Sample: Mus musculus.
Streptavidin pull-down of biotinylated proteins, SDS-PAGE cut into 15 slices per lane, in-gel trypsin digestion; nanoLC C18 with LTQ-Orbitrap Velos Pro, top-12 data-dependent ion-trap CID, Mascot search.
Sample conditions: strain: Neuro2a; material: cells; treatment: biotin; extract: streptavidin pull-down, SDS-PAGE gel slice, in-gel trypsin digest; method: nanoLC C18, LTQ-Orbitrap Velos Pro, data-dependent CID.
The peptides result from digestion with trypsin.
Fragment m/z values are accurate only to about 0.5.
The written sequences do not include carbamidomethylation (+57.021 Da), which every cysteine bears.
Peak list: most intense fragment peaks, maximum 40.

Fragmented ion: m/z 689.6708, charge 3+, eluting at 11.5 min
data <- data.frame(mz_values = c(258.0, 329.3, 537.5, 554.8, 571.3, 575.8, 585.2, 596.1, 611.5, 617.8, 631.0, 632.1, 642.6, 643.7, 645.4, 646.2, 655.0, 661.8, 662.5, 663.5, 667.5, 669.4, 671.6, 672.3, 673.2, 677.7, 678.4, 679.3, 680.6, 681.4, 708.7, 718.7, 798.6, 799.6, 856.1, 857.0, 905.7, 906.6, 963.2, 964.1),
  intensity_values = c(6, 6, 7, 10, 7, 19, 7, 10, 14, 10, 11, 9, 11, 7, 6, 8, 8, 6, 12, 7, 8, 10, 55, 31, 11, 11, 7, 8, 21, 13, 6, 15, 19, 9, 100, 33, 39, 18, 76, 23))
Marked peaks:
554.8 y9^2+
611.5 y10^2+ +L
661.8 y11^2+ +T
718.7 y12^2+ +L
798.6 y13^2+ +C
856.1 y14^2+ +D
571.3 y14^3+
905.7 y15^2+ +V
963.2 y16^2+ +D
642.6 y16^3+
258.0 b3 +AAD
645.4 b12-H2O^2+
329.3 a4
Likeliest peptide: AADVDCLTLGQYMQPTKR
Estimated probability: 90%
Not ruled out: nothing close
Precursor error: -0.9 ppm
Backbone bonds with an ion: 8 of 17
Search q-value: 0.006
Precursor neutral mass: 2065.991 Da
Order not shown by the fragments: G10-R18